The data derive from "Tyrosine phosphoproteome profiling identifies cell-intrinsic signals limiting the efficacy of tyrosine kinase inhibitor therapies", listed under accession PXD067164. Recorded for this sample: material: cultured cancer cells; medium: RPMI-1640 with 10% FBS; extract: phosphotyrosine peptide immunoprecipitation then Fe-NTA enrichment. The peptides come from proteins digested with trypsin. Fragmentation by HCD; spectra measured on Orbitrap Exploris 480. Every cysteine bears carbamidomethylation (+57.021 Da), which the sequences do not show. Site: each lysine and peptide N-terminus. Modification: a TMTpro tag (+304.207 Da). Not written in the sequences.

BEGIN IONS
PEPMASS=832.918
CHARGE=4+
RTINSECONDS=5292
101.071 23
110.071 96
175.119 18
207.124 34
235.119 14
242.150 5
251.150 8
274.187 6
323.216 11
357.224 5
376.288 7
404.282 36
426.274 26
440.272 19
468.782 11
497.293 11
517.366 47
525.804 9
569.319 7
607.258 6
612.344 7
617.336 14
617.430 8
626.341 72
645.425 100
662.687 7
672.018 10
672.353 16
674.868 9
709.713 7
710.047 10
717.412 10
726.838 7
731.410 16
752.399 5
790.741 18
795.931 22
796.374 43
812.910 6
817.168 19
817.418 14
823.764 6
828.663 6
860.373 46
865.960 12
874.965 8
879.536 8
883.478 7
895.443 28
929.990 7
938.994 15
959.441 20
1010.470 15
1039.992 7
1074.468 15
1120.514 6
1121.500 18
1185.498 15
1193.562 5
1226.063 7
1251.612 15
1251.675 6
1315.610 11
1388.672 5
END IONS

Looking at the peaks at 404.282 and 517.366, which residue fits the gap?
The match is leucine or isoleucine (L/I): gap 113.084, residue mass 113.084.

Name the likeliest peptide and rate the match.
VIQPHGGGSNPLEGTQHLQDVPY[Phospho]VM[Oxidation]VR
Certainty: 99%

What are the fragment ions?
immonium Q 101.071, immonium H 110.071, y1 175.119, PH-CO internal 207.124, PH internal 235.119, IQ internal 242.150, HL internal 251.150, y2 274.187, y3-CH4SO 357.224, a1 376.288, b1 404.282, b5²⁺ 440.272, b6²⁺ 468.782, b7²⁺ 497.293, b2 517.366, b8²⁺ 525.804, b9²⁺ 569.319, b10-H2O²⁺ 617.336, a3 617.430, b10²⁺ 626.341, b3 645.425, b17³⁺ 672.018, b17³⁺ M+1 672.353, b11²⁺ 674.868, b18³⁺ 709.713, b18³⁺ M+1 710.047, y11²⁺ 726.838, b12²⁺ 731.410, b19³⁺ 752.399, b20³⁺ 790.741, b13²⁺ 795.931, y6-CH4SO 796.374, b21³⁺ 823.764, precursor-NH3⁴⁺ 828.663, y6 860.373, b15-H2O²⁺ 865.960, b15²⁺ 874.965, b5 879.536, y7-CH4SO 895.443, b16-H2O²⁺ 929.990, b16²⁺ 938.994, y7 959.441, y8-CH4SO 1010.470, y8 1074.468, y9-NH3 1185.498, y10-CH4SO 1251.612, b10 1251.675, y10 1315.610, y11-CH4SO 1388.672

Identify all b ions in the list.
b1, b2, b3, b5, b6, b7, b8, b9, b10, b11, b12, b13, b15, b16, b17, b18, b19, b20 and b21.

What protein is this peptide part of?
Desmoglein-2 (DSG2, Q14126), residues 991 to 1017.

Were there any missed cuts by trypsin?
Count: 0.

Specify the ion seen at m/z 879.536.
The signal at m/z 879.536 corresponds to b5, namely the first 5 residues (VIQPH), charge 1+.